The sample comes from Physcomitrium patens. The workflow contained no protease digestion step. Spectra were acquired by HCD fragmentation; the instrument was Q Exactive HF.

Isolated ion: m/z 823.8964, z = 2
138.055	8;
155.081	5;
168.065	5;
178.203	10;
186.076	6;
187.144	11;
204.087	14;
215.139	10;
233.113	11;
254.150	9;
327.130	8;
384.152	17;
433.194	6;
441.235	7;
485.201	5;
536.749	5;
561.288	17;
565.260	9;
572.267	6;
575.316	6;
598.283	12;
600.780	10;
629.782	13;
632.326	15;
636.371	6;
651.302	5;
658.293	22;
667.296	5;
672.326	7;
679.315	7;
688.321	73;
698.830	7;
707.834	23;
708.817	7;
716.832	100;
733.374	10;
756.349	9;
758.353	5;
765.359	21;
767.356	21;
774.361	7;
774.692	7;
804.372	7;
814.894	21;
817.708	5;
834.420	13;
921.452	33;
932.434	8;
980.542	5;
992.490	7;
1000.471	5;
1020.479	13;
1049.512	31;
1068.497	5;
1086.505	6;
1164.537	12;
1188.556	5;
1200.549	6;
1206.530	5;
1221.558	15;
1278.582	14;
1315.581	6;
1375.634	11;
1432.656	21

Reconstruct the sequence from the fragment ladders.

Neutral precursor mass: 1645.778 Da, from m/z 823.8964 at charge 2+.

y ions in order from the C-terminus, measured from water plus a proton (19.018):
y2 233.113: +214.095 = a gap that could be D + V
y4 433.194: +200.081 = a gap that could be A + E, or C + P
y5 561.288: +128.094 = K
y6 632.326: +71.038 = A
y7 733.374: +101.048 = T
y8 834.420: +101.046 = T
y9 921.452: +87.032 = S
y10 992.490: +71.038 = A
y11 1049.512: +57.022 = G
y12 1164.537: +115.025 = D
y13 1221.558: +57.021 = G
y14 1278.582: +57.024 = G
y15 1375.634: +97.052 = P
y16 1432.656: +57.022 = G
Last y ion to MH+: 214.13 = a gap that could be L/I + T

b series, reading in from the N-terminus, initial value a proton (1.007):
b2 215.139: +214.132 = a gap that could be L/I + T
b? 598.283: +383.144 = a gap of unknown composition
b? 1086.505: +488.222 = a gap of unknown composition

That gives [214.132]GPGGDGASTTAK[200.081][214.095]; these steps do not settle the rest.

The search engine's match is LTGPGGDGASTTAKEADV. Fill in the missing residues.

LT weighs 214.132, for the gap of 214.132.
EA weighs 200.080, for the gap of 200.081.
DV weighs 214.095, for the gap of 214.095.
Whole peptide: calculated 1645.780 Da, measured 1645.778.

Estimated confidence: firm, 99%
Fragment matches: 155.081 = GP internal, 187.144 = a2, 215.139 = b2, 233.113 = y2, 254.150 = b3-H2O, 327.130 = PGGD internal, 384.152 = PGGDG internal, 433.194 = y4, 561.288 = y5, 598.283 = b7, 632.326 = y6, 672.326 = b15++, 679.315 = y15-H2O++, 688.321 = y15++, 716.832 = y16++, 733.374 = y7, 756.349 = b17-H2O++, 758.353 = y17-H2O++, 765.359 = b17++, 767.356 = y17++, 814.894 = p-H2O++, 834.420 = y8, 921.452 = y9, 992.490 = y10, 1049.512 = y11, 1068.497 = b13-H2O, 1086.505 = b13, 1164.537 = y12, 1221.558 = y13, 1278.582 = y14, 1375.634 = y15, 1432.656 = y16